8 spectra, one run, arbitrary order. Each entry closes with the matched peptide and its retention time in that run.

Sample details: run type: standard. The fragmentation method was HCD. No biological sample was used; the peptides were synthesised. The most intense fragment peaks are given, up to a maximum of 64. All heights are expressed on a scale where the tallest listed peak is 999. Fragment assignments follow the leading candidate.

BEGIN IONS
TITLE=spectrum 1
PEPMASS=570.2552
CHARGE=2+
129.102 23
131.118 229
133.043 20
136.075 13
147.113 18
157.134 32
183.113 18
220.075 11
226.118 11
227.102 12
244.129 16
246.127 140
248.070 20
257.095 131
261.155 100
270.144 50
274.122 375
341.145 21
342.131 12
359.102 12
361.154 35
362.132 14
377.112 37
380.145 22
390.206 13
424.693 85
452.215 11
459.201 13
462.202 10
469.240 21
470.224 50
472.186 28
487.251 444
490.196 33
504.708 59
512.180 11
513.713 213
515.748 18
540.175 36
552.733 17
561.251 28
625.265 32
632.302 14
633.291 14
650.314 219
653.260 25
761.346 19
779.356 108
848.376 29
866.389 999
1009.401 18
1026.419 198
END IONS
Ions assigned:
147.11	y1 +K
261.16	y2 +N
487.25	y4 +PE
244.13	y4++
650.31	y5 +Y
779.36	y6 +E
866.39	y7 +S
1026.42	y8 +C(+57.02)
513.71	y8++
274.12	b2 +LC(+57.02)
361.15	b3 +S
490.20	b4 +E
653.26	b5 +Y
129.10	y1-H2O
469.24	y4-H2O
470.22	y4-NH3
632.30	y5-H2O
633.29	y5-NH3
761.35	y6-H2O
848.38	y7-H2O
424.69	y7-H2O++
1009.40	y8-NH3
504.71	y8-H2O++
472.19	b4-H2O
246.13	a2
462.20	a4
625.27	a5
561.25	prec-H2O++
220.08	internal C(+57.02)S-CO
227.10	internal PE
248.07	internal C(+57.02)S
341.15	internal PEN
359.10	internal C(+57.02)SE-H2O
362.13	internal SEY-H2O
377.11	internal C(+57.02)SE
380.15	internal SEY
540.18	internal C(+57.02)SEY
133.04	imm C(cam)
136.08	imm Y
First choice: LC(+57.02)SEYPENK, probability 0.99
Eluted at 18.7 min

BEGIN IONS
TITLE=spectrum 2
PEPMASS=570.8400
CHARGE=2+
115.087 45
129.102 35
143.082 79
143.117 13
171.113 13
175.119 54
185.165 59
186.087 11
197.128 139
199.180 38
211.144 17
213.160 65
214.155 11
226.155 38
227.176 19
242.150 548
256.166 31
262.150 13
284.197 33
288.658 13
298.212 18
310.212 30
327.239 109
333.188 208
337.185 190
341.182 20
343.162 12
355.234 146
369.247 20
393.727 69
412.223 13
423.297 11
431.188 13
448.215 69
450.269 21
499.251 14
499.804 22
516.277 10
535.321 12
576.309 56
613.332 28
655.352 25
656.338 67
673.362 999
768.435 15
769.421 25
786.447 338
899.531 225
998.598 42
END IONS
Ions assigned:
175.12	y1 +R
262.15	y2 +S
333.19	y3 +A
448.22	y4 +D
576.31	y5 +K
288.66	y5++
673.36	y6 +P
337.19	y6++
786.45	y7 +L
393.73	y7++
899.53	y8 +I
450.27	y8++
998.60	y9 +V
499.80	y9++
535.32	y10++ +A
143.08	b2 +AA
242.15	b3 +V
355.23	b4 +I
431.19	y4-NH3
655.35	y6-H2O
656.34	y6-NH3
768.44	y7-H2O
769.42	y7-NH3
115.09	a2
214.16	a3
327.24	a4
143.12	internal AV-CO
171.11	internal AV
185.17	internal VI-CO
199.18	internal IL-CO
211.14	internal LP
213.16	internal VI
226.16	internal PK
227.18	internal IL
284.20	internal AVI
341.18	internal PKD
423.30	internal VILP
499.25	internal PKDAS
First choice: AAVILPKDASR, probability 0.99
Eluted at 24.6 min

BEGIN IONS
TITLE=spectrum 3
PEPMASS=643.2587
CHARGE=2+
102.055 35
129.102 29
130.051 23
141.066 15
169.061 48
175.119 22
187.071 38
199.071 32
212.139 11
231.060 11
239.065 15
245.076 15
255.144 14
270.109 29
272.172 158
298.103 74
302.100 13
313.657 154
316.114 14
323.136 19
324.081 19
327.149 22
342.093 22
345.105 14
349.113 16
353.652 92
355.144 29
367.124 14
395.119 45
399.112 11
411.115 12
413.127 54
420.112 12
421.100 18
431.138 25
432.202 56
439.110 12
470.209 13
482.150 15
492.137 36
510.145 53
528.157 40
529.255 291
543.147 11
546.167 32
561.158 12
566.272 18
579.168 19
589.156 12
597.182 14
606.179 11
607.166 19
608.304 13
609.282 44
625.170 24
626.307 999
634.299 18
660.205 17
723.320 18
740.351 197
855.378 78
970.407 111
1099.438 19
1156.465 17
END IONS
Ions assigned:
175.12	y1 +R
272.17	y2 +P
432.20	y3 +C(+57.02)
529.26	y4 +P
626.31	y5 +P
313.66	y5++
740.35	y6 +N
855.38	y7 +D
970.41	y8 +D
1099.44	y9 +E
1156.47	y10 +G
187.07	b2 +EG
316.11	b3 +E
431.14	b4 +D
546.17	b5 +D
660.21	b6 +N
255.14	y2-NH3
609.28	y5-NH3
723.32	y6-NH3
169.06	b2-H2O
298.10	b3-H2O
413.13	b4-H2O
528.16	b5-H2O
102.06	a1
231.06	internal DD
245.08	internal ED
302.10	internal GED
345.11	internal DDN
355.14	internal PPC(+57.02)
First choice: EGEDDNPPC(+57.02)PR, probability 0.99
Eluted at 16.9 min

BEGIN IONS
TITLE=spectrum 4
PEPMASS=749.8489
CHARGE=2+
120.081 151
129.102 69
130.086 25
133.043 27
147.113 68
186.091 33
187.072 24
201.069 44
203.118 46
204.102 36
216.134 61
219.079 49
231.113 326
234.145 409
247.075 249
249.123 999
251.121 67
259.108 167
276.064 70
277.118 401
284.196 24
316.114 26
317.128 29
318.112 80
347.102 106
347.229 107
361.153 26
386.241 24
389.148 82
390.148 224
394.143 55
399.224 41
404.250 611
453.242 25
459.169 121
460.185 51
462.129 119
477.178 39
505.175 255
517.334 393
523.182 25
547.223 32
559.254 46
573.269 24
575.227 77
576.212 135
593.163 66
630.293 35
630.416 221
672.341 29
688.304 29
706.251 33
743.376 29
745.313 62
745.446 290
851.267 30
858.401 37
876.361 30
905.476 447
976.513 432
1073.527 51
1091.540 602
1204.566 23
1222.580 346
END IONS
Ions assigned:
147.11	y1 +K
234.15	y2 +S
347.23	y3 +L
404.25	y4 +G
517.33	y5 +L
630.42	y6 +I
745.45	y7 +D
905.48	y8 +C(+57.02)
453.24	y8++
976.51	y9 +A
1091.54	y10 +D
1222.58	y11 +M
277.12	b2 +EF
523.18	b4 +MD
129.10	y1-H2O
130.09	y1-NH3
216.13	y2-H2O
386.24	y4-H2O
1073.53	y10-H2O
1204.57	y11-H2O
259.11	b2-H2O
390.15	b3-H2O
505.18	b4-H2O
576.21	b5-H2O
851.27	b7-H2O
249.12	a2
187.07	internal DA
219.08	internal MD-CO
247.08	internal MD
276.06	internal C(+57.02)D
284.20	internal ILG
318.11	internal MDA
347.10	internal DAC(+57.02)
389.15	internal C(+57.02)DI
394.14	internal FMD
399.22	internal DILG
460.19	internal AC(+57.02)DI
462.13	internal DAC(+57.02)D
120.08	imm F
133.04	imm C(cam)
First choice: EFMDAC(+57.02)DILGLSK, probability 0.99
Eluted at 50.7 min

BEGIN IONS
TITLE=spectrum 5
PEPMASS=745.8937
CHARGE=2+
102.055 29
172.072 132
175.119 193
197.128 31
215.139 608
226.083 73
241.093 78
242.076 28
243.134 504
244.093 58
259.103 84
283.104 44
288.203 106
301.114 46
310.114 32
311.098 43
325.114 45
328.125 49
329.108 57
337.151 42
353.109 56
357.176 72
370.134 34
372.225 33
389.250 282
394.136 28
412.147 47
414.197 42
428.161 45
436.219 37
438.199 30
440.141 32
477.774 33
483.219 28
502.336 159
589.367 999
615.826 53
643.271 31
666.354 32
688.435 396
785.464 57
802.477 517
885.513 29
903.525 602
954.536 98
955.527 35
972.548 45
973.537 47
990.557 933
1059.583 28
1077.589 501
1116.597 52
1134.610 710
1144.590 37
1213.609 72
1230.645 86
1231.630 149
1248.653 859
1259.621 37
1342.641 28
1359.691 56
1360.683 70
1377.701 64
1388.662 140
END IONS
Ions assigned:
175.12	y1 +R
288.20	y2 +L
389.25	y3 +T
502.34	y4 +L
589.37	y5 +S
688.44	y6 +V
802.48	y7 +N
903.53	y8 +T
990.56	y9 +S
1077.59	y10 +S
1134.61	y11 +G
1248.65	y12 +N
1377.70	y13 +E
243.13	b2 +LE
357.18	b3 +N
414.20	b4 +G
372.23	y3-NH3
885.51	y8-H2O
972.55	y9-H2O
973.54	y9-NH3
1059.58	y10-H2O
1116.60	y11-H2O
1230.65	y12-H2O
1231.63	y12-NH3
615.83	y12-H2O++
1359.69	y13-H2O
483.22	b5-H2O
215.14	a2
172.07	internal NG
226.08	internal EN-H2O
241.09	internal NGS-H2O
244.09	internal EN
259.10	internal NGS
283.10	internal ENG-H2O
301.11	internal ENG
102.06	imm E
1360.68	y13-H2O isotope
First choice: LENGSSTNVSLTLR, probability 0.99
Eluted at 33.8 min

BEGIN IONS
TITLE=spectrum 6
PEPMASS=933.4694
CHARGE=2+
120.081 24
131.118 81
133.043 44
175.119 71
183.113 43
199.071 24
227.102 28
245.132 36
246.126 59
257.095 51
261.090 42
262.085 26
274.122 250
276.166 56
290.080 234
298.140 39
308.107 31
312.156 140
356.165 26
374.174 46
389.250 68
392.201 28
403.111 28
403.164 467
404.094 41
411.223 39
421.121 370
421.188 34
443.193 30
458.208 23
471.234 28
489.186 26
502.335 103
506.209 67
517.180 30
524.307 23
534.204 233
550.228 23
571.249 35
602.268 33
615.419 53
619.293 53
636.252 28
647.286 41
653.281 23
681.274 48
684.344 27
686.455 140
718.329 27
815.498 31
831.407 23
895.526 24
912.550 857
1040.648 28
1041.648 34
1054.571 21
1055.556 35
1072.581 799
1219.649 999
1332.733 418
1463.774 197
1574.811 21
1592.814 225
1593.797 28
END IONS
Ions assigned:
175.12	y1 +R
276.17	y2 +T
389.25	y3 +L
502.34	y4 +L
615.42	y5 +I
686.46	y6 +A
815.50	y7 +E
912.55	y8 +P
1072.58	y9 +C(+57.02)
1219.65	y10 +F
1332.73	y11 +L
1463.77	y12 +M
1592.81	y13 +E
274.12	b2 +IC(+57.02)
403.16	b3 +E
534.20	b4 +M
647.29	b5 +L
895.53	y8-NH3
1054.57	y9-H2O
1055.56	y9-NH3
1574.81	y13-H2O
246.13	a2
506.21	a4
619.29	a5
227.10	internal PE
245.13	internal ML
261.09	internal EM
262.09	internal C(+57.02)E-CO
290.08	internal C(+57.02)E
298.14	internal PEA
308.11	internal FC(+57.02)
356.17	internal EML-H2O
374.17	internal EML
392.20	internal MLF
403.11	internal C(+57.02)EM-H2O
411.22	internal PEAI
421.12	internal C(+57.02)EM
421.19	internal LFC(+57.02)
524.31	internal PEAIL
120.08	imm F
133.04	imm C(cam)
First choice: IC(+57.02)EMLFC(+57.02)PEAILLTR, probability 0.99
Eluted at 59.7 min

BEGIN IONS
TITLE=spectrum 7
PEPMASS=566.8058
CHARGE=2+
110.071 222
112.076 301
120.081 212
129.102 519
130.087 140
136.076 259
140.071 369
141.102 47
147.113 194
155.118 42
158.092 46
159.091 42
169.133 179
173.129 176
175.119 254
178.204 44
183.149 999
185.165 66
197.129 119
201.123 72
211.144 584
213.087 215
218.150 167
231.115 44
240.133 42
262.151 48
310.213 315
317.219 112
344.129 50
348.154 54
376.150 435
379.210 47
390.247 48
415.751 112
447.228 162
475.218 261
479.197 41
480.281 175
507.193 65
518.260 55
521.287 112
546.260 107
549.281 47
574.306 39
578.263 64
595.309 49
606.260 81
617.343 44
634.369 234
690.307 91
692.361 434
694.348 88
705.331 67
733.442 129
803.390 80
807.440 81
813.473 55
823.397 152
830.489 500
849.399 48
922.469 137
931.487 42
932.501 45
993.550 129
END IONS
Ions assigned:
147.11	y1 +K
218.15	y2 +A
317.22	y3 +V
480.28	y4 +Y
595.31	y5 +D
692.36	y6 +P
823.40	y7 +M
922.47	y8 +V
211.14	b2 +PI
310.21	b3 +V
129.10	y1-H2O
130.09	y1-NH3
201.12	y2-NH3
183.15	a2
344.13	internal MPD
376.15	internal PDY
475.22	internal PDYV
507.19	internal MPDY
136.08	imm Y
First choice: PIVMPDYVAK, probability 0.99
Eluted at 38.5 min

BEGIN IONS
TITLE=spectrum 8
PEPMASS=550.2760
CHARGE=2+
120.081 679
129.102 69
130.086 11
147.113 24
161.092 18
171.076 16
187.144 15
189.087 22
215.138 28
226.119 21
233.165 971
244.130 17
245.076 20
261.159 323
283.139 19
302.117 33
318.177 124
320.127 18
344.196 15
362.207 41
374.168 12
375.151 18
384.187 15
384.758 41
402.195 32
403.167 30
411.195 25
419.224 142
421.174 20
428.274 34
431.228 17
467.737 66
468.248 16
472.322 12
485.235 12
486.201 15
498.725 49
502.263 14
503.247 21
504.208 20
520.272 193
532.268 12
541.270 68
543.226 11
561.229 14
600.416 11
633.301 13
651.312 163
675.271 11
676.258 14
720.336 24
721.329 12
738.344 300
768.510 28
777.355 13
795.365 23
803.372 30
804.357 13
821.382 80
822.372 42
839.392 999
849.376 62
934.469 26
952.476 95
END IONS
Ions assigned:
147.11	y1 +K
318.18	y3 +GN
419.22	y4 +T
520.27	y5 +T
651.31	y6 +M
738.34	y7 +S
952.48	y9 +LT
261.16	b2 +FL
362.21	b3 +T
839.39	b8
129.10	y1-H2O
130.09	y1-NH3
244.13	y2-NH3
402.20	y4-NH3
502.26	y5-H2O
503.25	y5-NH3
633.30	y6-H2O
720.34	y7-H2O
822.37	y8-NH3
411.20	y8-H2O++
934.47	y9-H2O
467.74	y9-H2O++
344.20	b3-H2O
431.23	b4-H2O
821.38	b8-H2O
233.17	a2
541.27	prec-H2O++
161.09	internal TS-CO
171.08	internal TS-H2O
187.14	internal LT-CO
189.09	internal TS
215.14	internal LT
302.12	internal TSM-H2O
320.13	internal TSM
374.17	internal TTGN
421.17	internal TSMT
120.08	imm F
First choice: FLTSMTTGNK, probability 0.99
Eluted at 29.6 min